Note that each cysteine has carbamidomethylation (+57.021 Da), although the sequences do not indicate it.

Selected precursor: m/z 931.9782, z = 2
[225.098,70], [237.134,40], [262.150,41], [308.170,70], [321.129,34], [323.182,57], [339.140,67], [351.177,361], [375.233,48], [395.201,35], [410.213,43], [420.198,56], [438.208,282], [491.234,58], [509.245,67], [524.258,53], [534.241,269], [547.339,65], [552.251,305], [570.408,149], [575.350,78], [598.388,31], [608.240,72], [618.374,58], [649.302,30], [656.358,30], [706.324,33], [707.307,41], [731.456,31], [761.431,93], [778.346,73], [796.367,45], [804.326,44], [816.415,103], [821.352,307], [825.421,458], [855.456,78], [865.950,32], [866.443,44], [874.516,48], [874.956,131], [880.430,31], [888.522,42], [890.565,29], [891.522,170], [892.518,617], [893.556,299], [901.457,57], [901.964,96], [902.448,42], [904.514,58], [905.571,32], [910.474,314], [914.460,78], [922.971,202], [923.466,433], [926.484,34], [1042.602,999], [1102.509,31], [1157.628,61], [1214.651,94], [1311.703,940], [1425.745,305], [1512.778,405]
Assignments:
mz,ion
262.150,y2 +SR
375.233,y3 +L
575.350,y5 +SL
761.431,y6 +W
874.516,y7 +L
1042.602,y9 +PA
1157.628,y10 +D
1214.651,y11 +G
1311.703,y12 +P
656.358,y12^2+
1425.745,y13 +N
1512.778,y14 +S
825.421,y15^2+ +H
874.956,y16^2+ +V
351.177,b3 +(carb)-AVH
438.208,b4 +S
552.251,b5 +N
649.302,b6 +P
706.324,b7 +G
821.352,b8 +D
816.415,y15-18^2+
865.950,y16-18^2+
866.443,y16-17^2+
420.198,b4-18
534.241,b5-18
804.326,b8-17
323.182,a3
410.213,a4
524.258,a5
922.971,p-18^2+
923.466,p-17^2+
225.098,int. HS
237.134,int. VH
321.129,int. HSN-18
339.140,int. HSN
Call: (carb)-AVHSNPGDPALWSLLSR
How sure: 0.99
Lower-ranked matches: none
Formula: C82H127N25O25; Calculated mass: 1861.9435 Da; Matched intensity: 70%; Bond coverage: 13 of 16; Observed mass: 1861.942 Da

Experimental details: The sample originates from Homo sapiens. Conditions of this sample: strain: BT-474; material: cultured breast cancer cells; extract: full proteome, hydrophilic strong anion exchange fractionation; fraction: 6. Protease: trypsin. Tandem mass spectra were obtained by HCD.